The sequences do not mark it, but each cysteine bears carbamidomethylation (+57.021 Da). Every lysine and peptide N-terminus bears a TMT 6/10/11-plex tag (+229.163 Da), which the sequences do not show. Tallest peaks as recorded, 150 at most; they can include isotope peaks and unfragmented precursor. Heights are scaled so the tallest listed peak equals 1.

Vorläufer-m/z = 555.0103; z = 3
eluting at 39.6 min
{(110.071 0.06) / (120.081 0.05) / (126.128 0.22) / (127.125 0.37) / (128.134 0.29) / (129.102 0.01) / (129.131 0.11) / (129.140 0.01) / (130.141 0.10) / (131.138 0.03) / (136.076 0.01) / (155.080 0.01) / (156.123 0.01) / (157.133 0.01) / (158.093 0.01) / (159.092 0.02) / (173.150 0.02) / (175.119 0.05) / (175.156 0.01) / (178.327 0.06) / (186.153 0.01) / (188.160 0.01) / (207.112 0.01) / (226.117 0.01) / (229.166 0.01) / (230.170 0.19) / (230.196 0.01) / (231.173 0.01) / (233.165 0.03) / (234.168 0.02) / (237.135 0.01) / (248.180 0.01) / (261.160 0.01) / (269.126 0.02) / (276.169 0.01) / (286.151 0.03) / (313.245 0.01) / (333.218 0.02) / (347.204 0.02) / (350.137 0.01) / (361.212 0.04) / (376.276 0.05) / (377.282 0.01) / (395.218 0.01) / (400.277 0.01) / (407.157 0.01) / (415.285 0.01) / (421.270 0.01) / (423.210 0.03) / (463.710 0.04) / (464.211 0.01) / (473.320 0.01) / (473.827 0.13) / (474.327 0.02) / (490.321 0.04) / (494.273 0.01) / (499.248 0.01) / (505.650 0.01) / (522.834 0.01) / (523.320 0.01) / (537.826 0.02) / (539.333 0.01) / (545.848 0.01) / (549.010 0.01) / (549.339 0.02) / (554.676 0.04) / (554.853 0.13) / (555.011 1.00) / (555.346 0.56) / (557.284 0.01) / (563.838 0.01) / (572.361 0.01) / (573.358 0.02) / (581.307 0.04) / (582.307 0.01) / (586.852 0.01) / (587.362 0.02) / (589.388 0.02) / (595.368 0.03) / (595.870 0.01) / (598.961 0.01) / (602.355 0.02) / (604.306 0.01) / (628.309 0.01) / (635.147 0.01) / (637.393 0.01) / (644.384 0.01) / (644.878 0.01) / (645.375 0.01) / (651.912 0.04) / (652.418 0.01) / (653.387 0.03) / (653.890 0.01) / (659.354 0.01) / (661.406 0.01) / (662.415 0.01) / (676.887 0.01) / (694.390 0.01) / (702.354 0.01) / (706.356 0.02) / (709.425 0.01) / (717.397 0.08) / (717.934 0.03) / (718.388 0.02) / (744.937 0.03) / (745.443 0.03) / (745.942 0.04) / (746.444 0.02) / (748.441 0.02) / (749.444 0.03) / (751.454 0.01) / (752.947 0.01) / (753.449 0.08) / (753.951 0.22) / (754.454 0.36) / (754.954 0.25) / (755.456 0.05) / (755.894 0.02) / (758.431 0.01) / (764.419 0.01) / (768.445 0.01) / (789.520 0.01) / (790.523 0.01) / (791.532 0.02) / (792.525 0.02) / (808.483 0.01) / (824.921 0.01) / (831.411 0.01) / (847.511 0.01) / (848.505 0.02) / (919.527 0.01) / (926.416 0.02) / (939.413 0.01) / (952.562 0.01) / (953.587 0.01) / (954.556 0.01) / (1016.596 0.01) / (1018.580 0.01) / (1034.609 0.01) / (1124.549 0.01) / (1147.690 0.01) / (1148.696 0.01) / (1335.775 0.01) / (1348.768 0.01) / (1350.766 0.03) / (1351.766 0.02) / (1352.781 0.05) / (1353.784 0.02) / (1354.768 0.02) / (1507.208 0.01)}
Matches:
  MLQDKVNK (prob. 99%)
Modified residues: only the fixed ones
Error: -1.0 ppm
Bonds covered: 7 of 7
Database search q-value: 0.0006
Protein match: Kinectin (KTN1, Q86UP2)
Neutral mass: 1662.009 Da
Residues the ladder does not order: none
Peak identities:
376.276  y1 +K
490.321  y2 +N
589.388  y3 +V
473.827  y4(2+) +K
595.368  y6(2+) +QD
651.912  y7(2+) +L
361.212  b1 +M
602.355  b3 +LQ
537.826  b5(2+) +DK
587.362  b6(2+) +V
644.384  b7(2+) +N
572.361  y3-17
586.852  y6-17(2+)
333.218  a1
549.010  parent-18(3+)
549.339  parent-17(3+)
555.011  parent(3+)
230.170  cleaved tag
126.128  tag reporter
127.125  tag reporter
128.134  tag reporter
129.131  tag reporter
129.140  tag reporter
130.141  tag reporter
131.138  tag reporter
231.173  cleaved tag+i
377.282  y1+i
474.327  y4(2+)+i
555.346  parent(3+)+i
595.870  y6(2+)+i
652.418  y7(2+)+i

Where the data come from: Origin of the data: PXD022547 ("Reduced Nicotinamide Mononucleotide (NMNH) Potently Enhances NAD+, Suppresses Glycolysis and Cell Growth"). Species sampled: Homo sapiens. The sample: material: cultured cells. Enzymatic digestion was performed using trypsin. Instrument and fragmentation method: Orbitrap Fusion Lumos, HCD.